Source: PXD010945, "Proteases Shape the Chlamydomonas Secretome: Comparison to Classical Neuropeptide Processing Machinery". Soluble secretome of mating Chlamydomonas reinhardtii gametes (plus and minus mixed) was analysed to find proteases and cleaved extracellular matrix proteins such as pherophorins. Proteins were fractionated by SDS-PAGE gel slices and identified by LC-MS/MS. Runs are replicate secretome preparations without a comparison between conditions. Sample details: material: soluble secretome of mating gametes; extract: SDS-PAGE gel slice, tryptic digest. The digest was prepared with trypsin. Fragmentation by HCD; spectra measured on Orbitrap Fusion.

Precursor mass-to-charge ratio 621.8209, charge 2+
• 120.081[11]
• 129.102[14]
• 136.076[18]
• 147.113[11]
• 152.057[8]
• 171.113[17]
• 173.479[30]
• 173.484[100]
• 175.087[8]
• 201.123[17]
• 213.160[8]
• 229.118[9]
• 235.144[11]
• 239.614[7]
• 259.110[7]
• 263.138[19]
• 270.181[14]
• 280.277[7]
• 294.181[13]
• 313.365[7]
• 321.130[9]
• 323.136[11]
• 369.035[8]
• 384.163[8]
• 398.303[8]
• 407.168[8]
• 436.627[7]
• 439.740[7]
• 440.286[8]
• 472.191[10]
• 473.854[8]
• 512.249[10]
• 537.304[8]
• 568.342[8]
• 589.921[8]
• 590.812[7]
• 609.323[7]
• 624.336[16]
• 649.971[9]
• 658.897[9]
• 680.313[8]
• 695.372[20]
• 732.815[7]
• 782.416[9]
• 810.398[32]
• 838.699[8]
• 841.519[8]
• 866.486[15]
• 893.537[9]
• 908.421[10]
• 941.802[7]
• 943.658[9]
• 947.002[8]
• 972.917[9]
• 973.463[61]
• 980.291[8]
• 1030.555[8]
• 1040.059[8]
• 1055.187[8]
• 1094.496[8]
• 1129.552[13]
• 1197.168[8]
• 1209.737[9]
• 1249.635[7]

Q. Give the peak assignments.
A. y1 at 147.113 | y2 at 294.181 | y5 at 537.304 | y6 at 624.336 | y7 at 695.372 | y8 at 810.398 | y9 at 973.463 | y11 at 1129.552 | b2 at 171.113 | b3 at 270.181 | y1-H2O at 129.102 | imm. F at 120.081 | imm. Y at 136.076

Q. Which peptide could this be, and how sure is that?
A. LGVYDASSGVFK - very strong, 99%

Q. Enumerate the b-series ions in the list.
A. b2 and b3.

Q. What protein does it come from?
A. Amine oxidase domain-containing protein (CHLRE_05g245150v5, A0A2K3DS80), residues 55 to 66.

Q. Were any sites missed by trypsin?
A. Missed sites: 0.